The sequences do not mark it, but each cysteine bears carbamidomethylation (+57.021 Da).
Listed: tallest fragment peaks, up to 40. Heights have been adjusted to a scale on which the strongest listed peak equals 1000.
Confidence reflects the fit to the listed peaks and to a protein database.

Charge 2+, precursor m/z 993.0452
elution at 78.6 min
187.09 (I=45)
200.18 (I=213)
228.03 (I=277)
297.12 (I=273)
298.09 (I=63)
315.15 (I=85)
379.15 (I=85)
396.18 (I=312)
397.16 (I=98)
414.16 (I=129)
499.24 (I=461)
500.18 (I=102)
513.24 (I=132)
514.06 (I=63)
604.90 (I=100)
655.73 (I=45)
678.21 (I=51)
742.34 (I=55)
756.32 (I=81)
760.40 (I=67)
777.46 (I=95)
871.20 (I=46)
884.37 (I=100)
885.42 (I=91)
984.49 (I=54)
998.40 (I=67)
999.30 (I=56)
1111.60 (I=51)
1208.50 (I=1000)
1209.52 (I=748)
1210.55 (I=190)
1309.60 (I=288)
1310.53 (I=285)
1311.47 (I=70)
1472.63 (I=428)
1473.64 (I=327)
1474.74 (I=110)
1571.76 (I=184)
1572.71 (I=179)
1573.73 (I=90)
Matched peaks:
200.18,a2
228.03,b2
297.12,b3-H2O
315.15,b3
396.18,b4-H2O
414.16,b4
499.24,y4
500.18,y4+i
513.24,b5
604.90,y12²⁺
655.73,y13²⁺
756.32,y7
760.40,b7-NH3
777.46,b7 or y15-H2O²⁺
884.37,y9
998.40,y10
1111.60,y11
1208.50,y12
1209.52,y12+i
1309.60,y13
1310.53,y13+i
1472.63,y14
1473.64,y14+i
1571.76,y15
1572.71,y15+i
Peptide candidates:
#1 NISVVYTPLNGAGSIPVQR: very high, 99%
Monoisotopic mass: 1984.0742 Da
Mass error: +0.8 ppm
Matched intensity: 84%
Organism: Filifactor alocis
Neutral mass: 1984.076 Da
Order not shown by the fragments: N1-I2, G11-A12, G13-I15, P16-R19

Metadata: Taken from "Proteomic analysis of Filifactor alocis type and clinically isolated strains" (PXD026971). Organism of origin: Filifactor alocis. Sample conditions: material: cells; medium: fastidious anaerobe agar; time: 3 days; extract: tryptic digest (PreOmics iST). Proteolysis: trypsin. Acquisition: HCD on Orbitrap Fusion. MS2 resolution: low (0.5 m/z tolerance).